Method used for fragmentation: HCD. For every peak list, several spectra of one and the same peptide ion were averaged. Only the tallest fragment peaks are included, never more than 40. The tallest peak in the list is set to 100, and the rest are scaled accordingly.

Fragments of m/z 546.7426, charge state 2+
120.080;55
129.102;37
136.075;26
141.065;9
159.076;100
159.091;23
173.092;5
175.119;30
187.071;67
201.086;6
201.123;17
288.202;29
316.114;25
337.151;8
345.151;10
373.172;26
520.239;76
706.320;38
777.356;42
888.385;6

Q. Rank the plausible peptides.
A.
1. WEAC[+57.0215]EELR	very high, 99%

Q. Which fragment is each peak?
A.
ion	m/z
immonium W	159.091
y1	175.119
y2	288.202
y5-NH3 2+	345.151
y5	706.320
y6	777.356
y7-H2O	888.385

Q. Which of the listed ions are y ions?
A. y1, y2, y5 and y6.

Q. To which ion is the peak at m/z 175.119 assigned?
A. The peak at m/z 175.119 comes from y1, that is, the last residue (R), charge 1+.

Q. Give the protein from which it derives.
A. Regulator of G-protein signaling 11 (RGS11, O94810), residues 333 to 340.